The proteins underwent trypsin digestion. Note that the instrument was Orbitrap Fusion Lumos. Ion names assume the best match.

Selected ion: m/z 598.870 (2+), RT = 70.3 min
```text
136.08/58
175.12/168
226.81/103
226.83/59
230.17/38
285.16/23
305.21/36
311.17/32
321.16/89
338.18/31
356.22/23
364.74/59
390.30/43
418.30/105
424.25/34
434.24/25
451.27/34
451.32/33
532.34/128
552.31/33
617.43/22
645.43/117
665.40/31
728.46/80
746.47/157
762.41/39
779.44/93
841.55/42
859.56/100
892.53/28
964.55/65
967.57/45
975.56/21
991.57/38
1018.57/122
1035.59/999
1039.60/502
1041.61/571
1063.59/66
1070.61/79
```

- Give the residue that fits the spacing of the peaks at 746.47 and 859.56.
  gap=113.09; residue=leucine or isoleucine (L/I); residue mass=113.08

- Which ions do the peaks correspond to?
  175.12 y1
338.18 y2
451.27 y3
552.31 y4
665.40 y5
779.44 y6
418.30 b1
532.34 b2
645.43 b3
746.47 b4
859.56 b5
321.16 y2-NH3
434.24 y3-NH3
762.41 y6-NH3
728.46 b4-H2O
841.55 b5-H2O
390.30 a1
617.43 a3
136.08 immonium Y
305.21 intact tag

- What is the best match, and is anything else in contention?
  (+304.21)-INLTLYR 99%

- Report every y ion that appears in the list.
  y1, y2, y3, y4, y5 and y6.

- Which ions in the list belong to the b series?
  b1, b2, b3, b4 and b5.

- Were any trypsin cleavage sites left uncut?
  Count: 0.

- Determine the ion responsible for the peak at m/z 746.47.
  m/z: 746.47 | Ion: b4 | Description: the first 4 residues (INLT), charge 1+